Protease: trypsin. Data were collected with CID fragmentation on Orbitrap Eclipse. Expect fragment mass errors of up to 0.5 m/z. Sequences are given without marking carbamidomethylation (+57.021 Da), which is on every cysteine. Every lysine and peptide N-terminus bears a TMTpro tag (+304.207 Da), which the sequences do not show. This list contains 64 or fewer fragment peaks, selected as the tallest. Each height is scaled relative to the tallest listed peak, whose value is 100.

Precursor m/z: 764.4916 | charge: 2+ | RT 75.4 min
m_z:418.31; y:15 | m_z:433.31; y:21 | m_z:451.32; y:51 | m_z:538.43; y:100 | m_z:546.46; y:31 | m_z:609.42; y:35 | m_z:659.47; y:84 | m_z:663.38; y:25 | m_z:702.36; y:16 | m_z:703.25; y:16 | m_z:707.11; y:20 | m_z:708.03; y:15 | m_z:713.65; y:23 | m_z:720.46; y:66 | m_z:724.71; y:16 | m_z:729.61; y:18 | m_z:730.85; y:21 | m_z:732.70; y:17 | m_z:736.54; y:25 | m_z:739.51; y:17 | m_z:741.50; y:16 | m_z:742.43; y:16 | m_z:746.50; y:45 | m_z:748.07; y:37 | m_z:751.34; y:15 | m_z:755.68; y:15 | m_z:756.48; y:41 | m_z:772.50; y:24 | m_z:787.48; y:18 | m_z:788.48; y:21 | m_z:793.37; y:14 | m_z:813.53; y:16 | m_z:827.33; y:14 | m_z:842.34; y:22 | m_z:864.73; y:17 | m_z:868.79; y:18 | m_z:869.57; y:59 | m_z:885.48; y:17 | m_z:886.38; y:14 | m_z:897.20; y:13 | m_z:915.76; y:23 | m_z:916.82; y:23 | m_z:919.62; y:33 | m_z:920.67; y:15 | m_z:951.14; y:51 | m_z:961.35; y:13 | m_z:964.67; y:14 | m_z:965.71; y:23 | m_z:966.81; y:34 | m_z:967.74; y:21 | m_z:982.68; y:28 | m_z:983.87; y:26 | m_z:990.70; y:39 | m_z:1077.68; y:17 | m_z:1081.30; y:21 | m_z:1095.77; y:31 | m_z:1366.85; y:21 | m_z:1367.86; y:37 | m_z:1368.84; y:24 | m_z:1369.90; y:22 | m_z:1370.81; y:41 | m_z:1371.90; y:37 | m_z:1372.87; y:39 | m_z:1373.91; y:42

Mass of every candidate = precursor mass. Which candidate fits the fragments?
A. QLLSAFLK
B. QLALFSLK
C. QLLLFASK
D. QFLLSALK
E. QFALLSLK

C

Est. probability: 99%
Identified fragments: 433.31 is b1 | 451.32 is y1 | 538.43 is y2 | 546.46 is b2 | 609.42 is y3 | 659.47 is b3 | 739.51 is y4-NH3 | 755.68 is p-H2O(2+) | 756.48 is y4 | 772.50 is b4 | 869.57 is y5 | 919.62 is b5 | 920.67 is b5+i | 964.67 is y6-H2O | 982.68 is y6 | 990.70 is b6 | 1077.68 is b7 | 1095.77 is y7